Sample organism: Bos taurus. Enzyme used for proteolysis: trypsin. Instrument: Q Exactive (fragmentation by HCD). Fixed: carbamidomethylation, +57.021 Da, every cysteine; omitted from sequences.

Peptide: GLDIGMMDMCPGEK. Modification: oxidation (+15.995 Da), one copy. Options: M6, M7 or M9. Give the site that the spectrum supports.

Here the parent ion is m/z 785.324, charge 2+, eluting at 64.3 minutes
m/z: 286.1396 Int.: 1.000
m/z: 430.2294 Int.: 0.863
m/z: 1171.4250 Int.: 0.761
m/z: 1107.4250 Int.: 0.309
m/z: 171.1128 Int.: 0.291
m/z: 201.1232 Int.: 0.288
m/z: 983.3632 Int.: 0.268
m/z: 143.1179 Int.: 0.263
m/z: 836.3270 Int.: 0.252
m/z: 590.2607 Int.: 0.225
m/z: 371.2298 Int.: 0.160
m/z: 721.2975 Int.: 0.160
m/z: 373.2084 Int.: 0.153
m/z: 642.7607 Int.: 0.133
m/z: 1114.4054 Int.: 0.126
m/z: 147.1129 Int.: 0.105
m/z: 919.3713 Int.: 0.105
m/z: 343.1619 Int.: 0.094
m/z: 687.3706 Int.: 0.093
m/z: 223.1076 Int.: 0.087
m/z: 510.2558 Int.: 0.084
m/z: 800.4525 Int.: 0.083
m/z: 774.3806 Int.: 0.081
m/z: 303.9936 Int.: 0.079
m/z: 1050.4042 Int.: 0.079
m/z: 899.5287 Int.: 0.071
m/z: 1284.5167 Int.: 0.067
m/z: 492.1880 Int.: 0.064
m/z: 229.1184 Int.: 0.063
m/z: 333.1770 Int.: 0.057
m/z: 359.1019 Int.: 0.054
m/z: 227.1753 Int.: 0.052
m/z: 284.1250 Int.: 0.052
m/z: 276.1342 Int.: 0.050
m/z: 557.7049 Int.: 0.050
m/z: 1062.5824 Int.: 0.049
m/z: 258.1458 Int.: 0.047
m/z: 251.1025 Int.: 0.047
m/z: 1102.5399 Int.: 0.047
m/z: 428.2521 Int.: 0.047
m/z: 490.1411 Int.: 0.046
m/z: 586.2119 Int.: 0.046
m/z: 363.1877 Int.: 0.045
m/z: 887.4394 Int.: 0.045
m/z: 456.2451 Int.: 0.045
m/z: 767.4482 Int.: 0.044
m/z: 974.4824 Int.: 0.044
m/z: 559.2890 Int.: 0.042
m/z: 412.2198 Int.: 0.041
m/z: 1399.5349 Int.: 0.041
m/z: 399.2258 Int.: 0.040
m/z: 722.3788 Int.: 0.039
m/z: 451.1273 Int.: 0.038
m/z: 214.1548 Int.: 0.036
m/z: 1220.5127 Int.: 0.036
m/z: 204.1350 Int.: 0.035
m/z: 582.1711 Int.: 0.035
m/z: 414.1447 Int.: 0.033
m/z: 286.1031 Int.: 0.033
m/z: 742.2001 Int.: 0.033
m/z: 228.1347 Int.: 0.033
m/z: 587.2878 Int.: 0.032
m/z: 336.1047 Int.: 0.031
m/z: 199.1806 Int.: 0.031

So it is M7: GLDIGMM[Oxidation]DMCPGEK. Judged by y8²⁺ at 492.1880, b6 at 587.2878 and y8 at 983.3632, the fit is to M7 and not to M6. Supporting ion data: y6 at 721.2975 and y7 at 836.3270. Fit: M7, not M9.

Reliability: very high
Annotation: 143.1179 -> a2, 147.1129 -> y1, 171.1128 -> b2, 201.1232 -> int LD-CO, 229.1184 -> int LD, 258.1458 -> a3, 284.1250 -> int PGE, 286.1396 -> b3, 333.1770 -> y3, 336.1047 -> int GMM[Oxidation], 371.2298 -> a4, 399.2258 -> b4, 412.2198 -> y4-H2O, 428.2521 -> a5, 430.2294 -> y4, 456.2451 -> b5, 492.1880 -> y8²⁺, 557.7049 -> y9²⁺, 559.2890 -> a6, 586.2119 -> y10²⁺, 587.2878 -> b6, 590.2607 -> y5, 642.7607 -> y11²⁺, 721.2975 -> y6, 836.3270 -> y7, 919.3713 -> y8-CH4SO, 983.3632 -> y8, 1050.4042 -> y9-CH4SO, 1107.4250 -> y10-CH4SO, 1114.4054 -> y9, 1171.4250 -> y10, 1220.5127 -> y11-CH4SO, 1284.5167 -> y11, 1399.5349 -> y12